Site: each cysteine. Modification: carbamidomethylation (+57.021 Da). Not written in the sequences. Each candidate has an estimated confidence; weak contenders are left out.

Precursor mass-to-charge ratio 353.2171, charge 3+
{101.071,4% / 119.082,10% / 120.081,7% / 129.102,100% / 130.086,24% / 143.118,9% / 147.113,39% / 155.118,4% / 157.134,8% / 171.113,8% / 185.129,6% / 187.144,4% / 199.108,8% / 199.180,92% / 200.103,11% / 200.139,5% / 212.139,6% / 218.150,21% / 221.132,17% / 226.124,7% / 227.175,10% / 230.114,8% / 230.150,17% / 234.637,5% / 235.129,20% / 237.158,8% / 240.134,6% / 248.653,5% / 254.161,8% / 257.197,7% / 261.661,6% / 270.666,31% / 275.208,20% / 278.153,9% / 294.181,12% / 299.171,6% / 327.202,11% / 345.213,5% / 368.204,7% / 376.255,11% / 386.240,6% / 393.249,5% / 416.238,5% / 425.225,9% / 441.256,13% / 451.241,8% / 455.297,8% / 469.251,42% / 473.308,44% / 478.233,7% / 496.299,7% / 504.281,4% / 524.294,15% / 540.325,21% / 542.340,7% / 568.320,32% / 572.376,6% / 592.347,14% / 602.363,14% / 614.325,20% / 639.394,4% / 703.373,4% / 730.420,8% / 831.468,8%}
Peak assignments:
- y1, 147.113
- y2, 218.150
- y5, 602.363
- y6, 730.420
- y7, 831.468
- y7²⁺, 416.238
- b2, 227.175
- y1-H2O, 129.102
- y1-NH3, 130.086
- y2-H2O, 200.139
- a2, 199.180
- imm Q, 101.071
Peptide: LITQLRDAK - 0.99
Mods: none | Formula: C46H84N14O14 | Mass error: +0.3 ppm | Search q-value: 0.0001 | Species: Mus musculus | Precursor neutral mass: 1056.629 Da | Order not shown by the fragments: L5-D7

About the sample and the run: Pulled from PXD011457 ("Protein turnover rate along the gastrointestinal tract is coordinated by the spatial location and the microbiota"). Sample organism: Mus musculus. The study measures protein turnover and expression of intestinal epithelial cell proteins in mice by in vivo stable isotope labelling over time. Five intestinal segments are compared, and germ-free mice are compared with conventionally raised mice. Sample details: fraction: SAX fraction pH 11. The enzyme used for digestion was trypsin. The experiment used HCD for fragmentation.